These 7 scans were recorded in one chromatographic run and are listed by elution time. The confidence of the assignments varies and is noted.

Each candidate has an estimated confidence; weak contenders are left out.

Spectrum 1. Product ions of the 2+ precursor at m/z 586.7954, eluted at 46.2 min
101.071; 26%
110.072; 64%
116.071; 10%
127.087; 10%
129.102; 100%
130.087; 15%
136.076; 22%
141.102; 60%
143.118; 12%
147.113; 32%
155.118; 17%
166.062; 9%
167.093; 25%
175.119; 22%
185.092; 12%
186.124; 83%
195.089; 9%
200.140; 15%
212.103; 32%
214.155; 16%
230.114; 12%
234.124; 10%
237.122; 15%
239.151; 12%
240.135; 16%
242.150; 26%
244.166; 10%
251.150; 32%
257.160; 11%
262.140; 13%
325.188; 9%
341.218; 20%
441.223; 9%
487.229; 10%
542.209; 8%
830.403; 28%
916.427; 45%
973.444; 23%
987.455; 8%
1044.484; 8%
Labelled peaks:
y(1)-H2O: 129.102
y(1)-NH3: 130.087
y(1): 147.113
b(1): 186.124
b(2)-H2O: 239.151
b(2)-NH3: 240.135
b(2): 257.160
y(2): 262.140
int. PDAEE: 542.209
y(8): 916.427
y(9): 987.455
Potential peptides:
1) (cam)-KAPDAEELDK [35%]
2) something else [65%]

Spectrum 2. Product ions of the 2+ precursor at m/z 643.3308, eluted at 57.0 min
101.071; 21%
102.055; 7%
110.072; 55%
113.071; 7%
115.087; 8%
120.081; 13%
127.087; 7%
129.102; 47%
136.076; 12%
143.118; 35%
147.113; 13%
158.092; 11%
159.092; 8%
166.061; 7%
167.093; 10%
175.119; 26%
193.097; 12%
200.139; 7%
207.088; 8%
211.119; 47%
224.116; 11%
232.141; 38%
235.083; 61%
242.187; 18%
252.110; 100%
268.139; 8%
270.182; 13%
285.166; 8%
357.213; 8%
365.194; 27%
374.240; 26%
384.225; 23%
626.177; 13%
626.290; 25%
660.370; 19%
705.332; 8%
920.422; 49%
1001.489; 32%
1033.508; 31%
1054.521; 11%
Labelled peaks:
a(1): 101.071
immonium E: 102.055
y(1)-NH3: 158.092
y(1): 175.119
y(2): 232.141
b(2)-NH3: 268.139
b(2): 285.166
b(3)-NH3: 365.194
b(5): 626.290
y(6): 660.370
y(9): 1001.489
b(9): 1054.521
Potential peptides:
1) (cam)-ARPEDVISEGR [35%]
2) something else [65%]

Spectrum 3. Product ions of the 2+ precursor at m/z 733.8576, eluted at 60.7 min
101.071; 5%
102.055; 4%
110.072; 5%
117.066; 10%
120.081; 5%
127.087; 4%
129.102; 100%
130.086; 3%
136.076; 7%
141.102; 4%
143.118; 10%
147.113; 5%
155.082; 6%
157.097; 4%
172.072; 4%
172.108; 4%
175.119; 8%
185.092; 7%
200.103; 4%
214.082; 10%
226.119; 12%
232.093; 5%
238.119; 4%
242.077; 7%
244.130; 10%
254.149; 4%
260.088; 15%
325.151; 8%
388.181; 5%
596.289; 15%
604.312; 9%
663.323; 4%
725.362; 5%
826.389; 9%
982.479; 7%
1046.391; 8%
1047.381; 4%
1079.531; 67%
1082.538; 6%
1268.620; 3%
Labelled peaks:
a(1): 117.066
immonium Y: 136.076
y(1): 175.119
a(2): 232.093
b(2)-H2O: 242.077
int. PGV: 254.149
b(2): 260.088
b(3): 388.181
y(10)++: 604.312
y(5): 663.323
y(6): 826.389
y(8): 982.479
y(9): 1079.531
Potential peptides:
1) (cam)-SDKPGVYTNIC(cam)R [70%]
2) something else [30%]

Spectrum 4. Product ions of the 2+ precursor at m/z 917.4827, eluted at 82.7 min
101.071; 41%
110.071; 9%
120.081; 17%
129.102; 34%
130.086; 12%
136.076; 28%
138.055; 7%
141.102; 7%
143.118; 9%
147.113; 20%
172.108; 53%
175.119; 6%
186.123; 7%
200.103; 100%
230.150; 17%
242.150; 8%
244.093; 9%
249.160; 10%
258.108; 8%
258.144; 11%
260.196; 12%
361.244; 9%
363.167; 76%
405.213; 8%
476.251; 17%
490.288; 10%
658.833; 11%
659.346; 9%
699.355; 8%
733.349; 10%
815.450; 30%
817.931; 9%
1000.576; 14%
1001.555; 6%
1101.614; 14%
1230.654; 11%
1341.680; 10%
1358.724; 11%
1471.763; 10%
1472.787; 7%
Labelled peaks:
a(1): 101.071
y(1)-H2O: 129.102
y(1)-NH3: 130.086
immonium Y: 136.076
y(1): 147.113
a(2): 172.108
int. GK: 186.123
b(2): 200.103
int. LQ: 242.150
int. QE: 258.108
y(2): 260.196
y(3): 361.244
b(3): 363.167
int. YLQ: 405.213
b(4): 476.251
y(4): 490.288
b(6): 733.349
y(7): 815.450
y(14)++: 817.931
y(9): 1000.576
y(10): 1101.614
y(11): 1230.654
y(12)-NH3: 1341.680
y(12): 1358.724
Potential peptides:
1) (cam)-AAYLQETGKPLDETLK [75%]
2) something else [25%]

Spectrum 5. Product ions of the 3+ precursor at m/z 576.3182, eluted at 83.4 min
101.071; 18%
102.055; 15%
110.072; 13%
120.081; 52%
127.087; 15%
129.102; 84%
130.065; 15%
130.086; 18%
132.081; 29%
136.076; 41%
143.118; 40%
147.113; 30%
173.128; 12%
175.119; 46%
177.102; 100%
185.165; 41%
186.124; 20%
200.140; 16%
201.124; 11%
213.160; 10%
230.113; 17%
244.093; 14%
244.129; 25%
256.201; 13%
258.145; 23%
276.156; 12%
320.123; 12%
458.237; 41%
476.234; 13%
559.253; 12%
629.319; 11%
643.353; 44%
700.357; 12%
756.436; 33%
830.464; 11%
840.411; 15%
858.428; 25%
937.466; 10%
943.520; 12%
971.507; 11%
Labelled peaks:
y(1): 175.119
int. AAS: 230.113
b(3)++: 244.129
y(4): 458.237
b(5): 629.319
y(6): 643.353
b(6): 700.357
y(7): 756.436
b(8)-H2O: 840.411
b(8): 858.428
a(9): 943.520
b(9): 971.507
Potential peptides:
1) (cam)-RLC(cam)AAAASILGKPADR [50%]
2) something else [50%]

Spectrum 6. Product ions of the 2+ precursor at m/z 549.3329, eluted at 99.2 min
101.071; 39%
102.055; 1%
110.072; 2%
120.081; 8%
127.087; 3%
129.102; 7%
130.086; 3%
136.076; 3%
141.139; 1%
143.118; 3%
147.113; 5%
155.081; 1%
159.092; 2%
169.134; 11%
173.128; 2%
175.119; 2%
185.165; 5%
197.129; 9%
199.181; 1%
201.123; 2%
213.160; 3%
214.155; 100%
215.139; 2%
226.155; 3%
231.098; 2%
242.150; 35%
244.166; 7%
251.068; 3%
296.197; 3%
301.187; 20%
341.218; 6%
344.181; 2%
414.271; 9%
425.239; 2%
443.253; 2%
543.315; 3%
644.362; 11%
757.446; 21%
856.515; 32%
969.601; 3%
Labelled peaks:
a(1): 101.071
immonium E: 102.055
int. GP-CO: 127.087
y(1)-H2O: 129.102
y(1)-NH3: 130.086
y(1): 147.113
int. GP: 155.081
int. LV-CO: 185.165
int. LT-H2O: 197.129
int. LV: 213.160
a(2): 214.155
int. LT: 215.139
y(2)-H2O: 226.155
int. TE: 231.098
b(2): 242.150
y(2): 244.166
y(3): 301.187
b(3): 341.218
int. LTE: 344.181
y(4): 414.271
int. VLTE: 443.253
y(5): 543.315
y(6): 644.362
y(7): 757.446
y(8): 856.515
y(9): 969.601
Potential peptides:
1) (cam)-ALVLTEIGPK [85%]
2) something else [15%]
Modified residues: carbamidomethylation on the N-terminus
Share of listed intensity explained: 88%
From protein: Inositol monophosphatase 2 (IMPA2, O14732)
Residues the ladder does not order: none

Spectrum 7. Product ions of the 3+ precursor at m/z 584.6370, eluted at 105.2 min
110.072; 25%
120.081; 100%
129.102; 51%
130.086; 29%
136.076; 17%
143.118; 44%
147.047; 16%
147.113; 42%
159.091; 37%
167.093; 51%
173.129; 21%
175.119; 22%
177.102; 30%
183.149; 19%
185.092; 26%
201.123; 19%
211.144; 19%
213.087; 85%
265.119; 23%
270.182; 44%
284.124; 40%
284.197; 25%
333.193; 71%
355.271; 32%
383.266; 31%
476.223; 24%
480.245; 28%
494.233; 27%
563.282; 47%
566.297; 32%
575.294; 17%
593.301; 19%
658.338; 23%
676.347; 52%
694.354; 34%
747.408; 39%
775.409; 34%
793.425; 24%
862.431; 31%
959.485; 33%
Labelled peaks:
immonium H: 110.072
y(1)-H2O: 129.102
y(1)-NH3: 130.086
y(1): 147.113
immonium W: 159.091
int. VT-CO: 173.129
int. PD-CO: 185.092
int. VT: 201.123
int. PD: 213.087
int. PDA: 284.124
y(2): 333.193
b(4)-H2O: 476.223
y(8)++: 480.245
b(4): 494.233
y(4): 563.282
b(5)-H2O: 575.294
b(5): 593.301
b(6)-H2O: 676.347
b(6): 694.354
y(6): 747.408
b(7)-H2O: 775.409
b(7): 793.425
y(7): 862.431
y(8): 959.485
Potential peptides:
1) EAVH(cam)VTVPDAITEWK [45%]
2) (cam)-EAVHVTVPDAITEWK [25%]
3) E(cam)AVHVTVPDAITEWK [5%]
4) something else [25%]
The fragments leave the site open.

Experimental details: The origin of the sample is Homo sapiens. Tape-stripped stratum corneum; RapiGest extraction with sonication and heating, TCEP reduction, iodoacetamide alkylation, trypsin digestion, Oasis HLB desalting; label-free LC-MS/MS on Q Exactive. Sample details: material: skin stratum corneum (tape strip); clinical group: actinic keratosis lesion. Cleaved with trypsin. Spectra were recorded on Q Exactive using HCD fragmentation.